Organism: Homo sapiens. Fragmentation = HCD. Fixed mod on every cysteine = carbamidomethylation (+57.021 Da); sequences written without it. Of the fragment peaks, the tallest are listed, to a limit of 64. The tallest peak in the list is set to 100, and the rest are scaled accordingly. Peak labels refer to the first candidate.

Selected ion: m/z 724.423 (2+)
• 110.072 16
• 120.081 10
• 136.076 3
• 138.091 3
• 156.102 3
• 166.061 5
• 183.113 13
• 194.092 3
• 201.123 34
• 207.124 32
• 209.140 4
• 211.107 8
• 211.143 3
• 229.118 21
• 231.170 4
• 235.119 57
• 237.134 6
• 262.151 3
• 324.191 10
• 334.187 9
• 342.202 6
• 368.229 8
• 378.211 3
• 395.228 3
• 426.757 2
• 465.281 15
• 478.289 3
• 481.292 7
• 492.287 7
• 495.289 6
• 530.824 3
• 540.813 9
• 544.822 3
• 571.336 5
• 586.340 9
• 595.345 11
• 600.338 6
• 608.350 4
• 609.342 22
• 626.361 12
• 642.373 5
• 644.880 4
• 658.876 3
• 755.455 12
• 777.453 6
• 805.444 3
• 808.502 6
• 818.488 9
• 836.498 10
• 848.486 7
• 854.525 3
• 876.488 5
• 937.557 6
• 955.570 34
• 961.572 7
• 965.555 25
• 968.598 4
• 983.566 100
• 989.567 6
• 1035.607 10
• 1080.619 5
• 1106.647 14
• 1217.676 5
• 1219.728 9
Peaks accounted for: 231.170: y2 +VL; 368.229: y3 +H; 465.281: y4 +P; 1035.607: y9; 1106.647: y10 +A; 1219.728: y11 +L; 229.118: b2 +EV; 342.202: b3 +L; 626.361: b6 +AGR; 836.498: b8 +PL; 983.566: b9 +F; 492.287: b9(2+); 1080.619: b10 +P; 540.813: b10(2+); 1217.676: b11 +H; 609.342: b11(2+); 658.876: b12(2+) +V; 211.107: b2-H2O; 324.191: b3-H2O; 395.228: b4-H2O; 608.350: b6-H2O; 818.488: b8-H2O; 965.555: b9-H2O; 600.338: b11-H2O(2+); 201.123: a2; 808.502: a8; 955.570: a9; 207.124: int(PH-CO); 209.140: int(HV-CO); 211.143: int(PL); 235.119: int(PH); 237.134: int(HV); 334.187: int(PHV); 110.072: Imm-H; 120.081: Imm-F
Shortlist:
* EVLAGRPLFPHVL | 99%
Modified residues: none | Elemental formula: C69H110N18O16 | Calculated monoisotopic mass: 1446.8347 Da | Explained intensity: 78% | Cleavages seen: 9 of 12 | From protein: Heterogeneous nuclear ribonucleoprotein U (HNRNPU, Q00839) | Taxon: Homo sapiens | Precursor neutral mass: 1446.831 Da | Order not shown by the fragments: E1-V2, G5-R6, P7-L8